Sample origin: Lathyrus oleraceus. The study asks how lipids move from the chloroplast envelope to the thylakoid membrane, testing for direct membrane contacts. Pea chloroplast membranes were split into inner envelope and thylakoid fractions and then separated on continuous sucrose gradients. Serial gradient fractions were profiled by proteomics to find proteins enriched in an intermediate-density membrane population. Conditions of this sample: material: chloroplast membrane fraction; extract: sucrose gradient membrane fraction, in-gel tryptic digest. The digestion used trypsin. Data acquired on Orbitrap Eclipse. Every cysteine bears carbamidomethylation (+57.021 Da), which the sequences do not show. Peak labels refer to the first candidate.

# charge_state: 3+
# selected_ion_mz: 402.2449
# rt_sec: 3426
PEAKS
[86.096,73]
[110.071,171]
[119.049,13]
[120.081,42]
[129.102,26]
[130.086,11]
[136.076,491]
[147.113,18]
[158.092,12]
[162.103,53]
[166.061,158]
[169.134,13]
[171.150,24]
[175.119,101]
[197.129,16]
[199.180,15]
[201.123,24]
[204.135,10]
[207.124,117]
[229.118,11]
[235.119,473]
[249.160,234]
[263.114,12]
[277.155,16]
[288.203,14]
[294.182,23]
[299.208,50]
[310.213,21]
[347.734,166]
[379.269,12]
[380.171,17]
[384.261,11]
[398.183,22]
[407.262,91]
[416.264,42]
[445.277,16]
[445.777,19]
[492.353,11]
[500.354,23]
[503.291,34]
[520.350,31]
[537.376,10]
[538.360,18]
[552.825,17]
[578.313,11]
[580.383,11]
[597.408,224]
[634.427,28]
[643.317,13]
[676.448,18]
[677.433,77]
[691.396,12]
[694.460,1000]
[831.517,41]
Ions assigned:
immonium L/I	86.096
immonium H	110.071
immonium Y	136.076
y1-NH3	158.092
internal PV-CO	169.134
y1	175.119
internal PV	197.129
internal PH-CO	207.124
internal PH	235.119
a2	249.160
b2	277.155
y2	288.203
internal PPV	294.182
y5^2	299.208
internal PVL	310.213
y6^2	347.734
y3-NH3	384.261
internal YPH	398.183
internal PPVL	407.262
y7^2	416.264
y4	500.354
internal PPVLI	520.350
y5-NH3	580.383
y5	597.408
y6-NH3	677.433
y6	694.460
y7	831.517
Suggested sequence: LYPHPPVLIR (confidence 99%)
Elemental formula: C59H93N15O12
Theoretical neutral mass: 1203.7128 Da
Error: +0.0 ppm
Cleavages seen: 7 of 9
Protein match: Uncharacterized protein (KIW84_062084, A0A9D5A360)
Residues: 138-147
Observed mass: 1203.713 Da
Stretches of unproven order: L1-Y2, V7-L8